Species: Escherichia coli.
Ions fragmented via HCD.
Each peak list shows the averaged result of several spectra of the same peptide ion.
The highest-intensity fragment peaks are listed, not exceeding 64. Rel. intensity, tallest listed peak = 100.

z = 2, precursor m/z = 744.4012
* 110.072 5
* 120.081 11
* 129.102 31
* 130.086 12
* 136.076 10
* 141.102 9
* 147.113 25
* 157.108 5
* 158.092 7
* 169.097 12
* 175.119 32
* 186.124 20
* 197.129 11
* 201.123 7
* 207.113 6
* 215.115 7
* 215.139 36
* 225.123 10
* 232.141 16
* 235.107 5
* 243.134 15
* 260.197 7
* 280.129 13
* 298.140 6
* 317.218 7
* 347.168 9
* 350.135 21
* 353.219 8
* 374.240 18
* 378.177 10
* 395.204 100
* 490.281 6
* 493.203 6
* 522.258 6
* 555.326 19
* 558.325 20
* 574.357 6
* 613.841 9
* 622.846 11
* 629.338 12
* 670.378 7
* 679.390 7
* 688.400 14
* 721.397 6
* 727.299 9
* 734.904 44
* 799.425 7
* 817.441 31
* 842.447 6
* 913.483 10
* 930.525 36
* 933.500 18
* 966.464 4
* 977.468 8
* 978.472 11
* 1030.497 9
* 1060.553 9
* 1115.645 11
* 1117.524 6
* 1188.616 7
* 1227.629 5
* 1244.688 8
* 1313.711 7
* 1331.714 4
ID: ELEK[+58.0055]LENSLGGIK 99%
Modifications: carboxymethylation on K4; Chemical formula: C64H110N16O24; Calculated monoisotopic mass: 1486.7879 Da; Backbone bonds with an ion: 9 of 12; Protein: Small ribosomal subunit protein uS2 (rpsB, P0A7V0); Residues the ladder does not order: E1-L2, E3-K4, S8-L9
Matched peaks:
y1-H2O: 129.10
y1-NH3: 130.09
y1: 147.11
a2: 215.14
b2-H2O: 225.12
b2: 243.13
y2: 260.20
y3: 317.22
y4: 374.24
y6: 574.36
y7: 688.40
y8-H2O: 799.43
y8: 817.44
y9: 930.53